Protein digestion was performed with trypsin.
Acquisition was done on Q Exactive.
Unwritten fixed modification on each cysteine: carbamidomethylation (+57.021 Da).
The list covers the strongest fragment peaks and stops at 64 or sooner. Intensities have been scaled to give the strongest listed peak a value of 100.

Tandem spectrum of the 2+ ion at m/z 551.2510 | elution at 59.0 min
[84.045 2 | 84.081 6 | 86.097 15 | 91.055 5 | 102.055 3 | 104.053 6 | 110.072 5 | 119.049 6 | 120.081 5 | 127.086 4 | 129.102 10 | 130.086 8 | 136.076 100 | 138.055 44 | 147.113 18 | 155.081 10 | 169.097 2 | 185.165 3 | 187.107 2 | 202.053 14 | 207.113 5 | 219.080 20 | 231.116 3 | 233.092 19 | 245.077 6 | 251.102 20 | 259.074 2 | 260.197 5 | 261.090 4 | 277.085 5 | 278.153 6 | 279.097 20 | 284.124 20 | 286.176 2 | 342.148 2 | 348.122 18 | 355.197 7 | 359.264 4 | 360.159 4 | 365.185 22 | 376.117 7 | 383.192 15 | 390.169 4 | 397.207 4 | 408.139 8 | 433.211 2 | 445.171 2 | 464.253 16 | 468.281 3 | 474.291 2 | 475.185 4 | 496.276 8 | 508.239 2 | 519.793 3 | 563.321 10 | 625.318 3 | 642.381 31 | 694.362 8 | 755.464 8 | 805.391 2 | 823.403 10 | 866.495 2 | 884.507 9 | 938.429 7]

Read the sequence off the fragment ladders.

Precursor record: m/z 551.2510 | charge 2+ | neutral mass 1100.487 Da.

y series, reading in from the C-terminus, initial value water plus a proton (19.018):
y1 147.113: +128.095 = K
y2 278.153: +131.040 = M
y3 365.185: +87.032 = S
y4 464.253: +99.068 = V
y5 563.321: +99.068 = V
y6 694.362: +131.041 = M
y7 823.403: +129.041 = E
y8 938.429: +115.026 = D
Difference between MH+ and the last y ion: 163.07 = Y

b series, read from the N-terminus, starting from a proton (1.007):
b2 279.097: +278.090 = a gap, perhaps D + Y, or F + M, or M + M(+15.99)
b3 408.139: +129.042 = E

With a calculated mass of 1100.488 Da, YDEMVVSMK is the matched peptide.

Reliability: secure, 99%
Fragment matches: y1 147.113, y2 278.153, y3 365.185, y4 464.253, y5 563.321, y6 694.362, y7 823.403, y8 938.429, b2 279.097, b3 408.139, y1-H2O 129.102, y1-NH3 130.086, y7-H2O 805.391, b2-H2O 261.090, a2 251.102, int VS-H2O 169.097, int VS 187.107, int MV 231.116, int DE 245.077, int VVS 286.176, int EMV-H2O 342.148, int EMV 360.159, int DEM 376.117, int DEMV 475.185, immonium E-H2O 84.045, immonium K-NH3 84.081, immonium E 102.055, immonium M 104.053, immonium Y 136.076
Probably mixed in: AM[+15.9949]ELPADVIK, 2+, precursor 551.79. Ions: b2 219.080, y2 260.197, b3 348.122, y3 359.264, y4 474.291, y6 642.381, y7 755.464, y8 884.507